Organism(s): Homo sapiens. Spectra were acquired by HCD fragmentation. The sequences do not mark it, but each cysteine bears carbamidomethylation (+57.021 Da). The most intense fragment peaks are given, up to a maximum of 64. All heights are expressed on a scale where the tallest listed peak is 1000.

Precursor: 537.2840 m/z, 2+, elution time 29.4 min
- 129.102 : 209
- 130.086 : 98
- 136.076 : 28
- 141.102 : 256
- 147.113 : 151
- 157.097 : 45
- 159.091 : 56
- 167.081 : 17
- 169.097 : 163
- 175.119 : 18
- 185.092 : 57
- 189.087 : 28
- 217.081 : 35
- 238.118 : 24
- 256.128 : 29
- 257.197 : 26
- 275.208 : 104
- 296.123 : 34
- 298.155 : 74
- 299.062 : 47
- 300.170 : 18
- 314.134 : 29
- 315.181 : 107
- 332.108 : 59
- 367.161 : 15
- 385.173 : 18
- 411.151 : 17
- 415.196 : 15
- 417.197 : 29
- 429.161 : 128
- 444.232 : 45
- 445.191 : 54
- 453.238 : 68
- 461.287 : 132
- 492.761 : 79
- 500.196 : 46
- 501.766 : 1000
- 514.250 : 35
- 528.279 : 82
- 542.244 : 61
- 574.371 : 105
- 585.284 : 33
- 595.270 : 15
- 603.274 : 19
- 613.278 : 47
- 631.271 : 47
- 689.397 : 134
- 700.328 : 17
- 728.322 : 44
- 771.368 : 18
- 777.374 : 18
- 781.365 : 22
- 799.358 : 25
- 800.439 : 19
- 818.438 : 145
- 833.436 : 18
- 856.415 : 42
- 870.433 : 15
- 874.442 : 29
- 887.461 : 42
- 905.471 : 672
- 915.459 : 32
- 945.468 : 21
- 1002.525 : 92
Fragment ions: y1 +K (147.11), y2 +K (275.21), y3 +W (461.29), y4 +I (574.37), y5 +D (689.40), y6 +E (818.44), y7 +S (905.47), y7++ (453.24), y8 +P (1002.53), y8++ (501.77), b2 +AP (169.10), b3 +S (256.13), b4 +E (385.17), b5 +D (500.20), b6 +I (613.28), b7 +W (799.36), y1-H2O (129.10), y1-NH3 (130.09), y2-H2O (257.20), y7-H2O (887.46), y7-H2O++ (444.23), y8-H2O++ (492.76), b3-H2O (238.12), b4-H2O (367.16), b6-H2O (595.27), a2 (141.10), a6 (585.28), a7 (771.37), p-H2O++ (528.28), internal-PS-CO (157.10), internal-PS-H2O (167.08), internal-PS (185.09), internal-SE-CO (189.09), internal-SE (217.08), internal-PSE-H2O (296.12), internal-IW (300.17), internal-PSE (314.13), internal-WK (315.18), internal-SED (332.11), internal-DIW (415.20), internal-PSED (429.16), internal-SEDI (445.19), internal-PSEDI (542.24), internal-PSEDIW (728.32), imm W (159.09)
Top hit: APSEDIWKK - firm
Bond coverage: 8 of 8 | Measured neutral mass: 1072.553 Da | Residues whose order the peaks leave open: none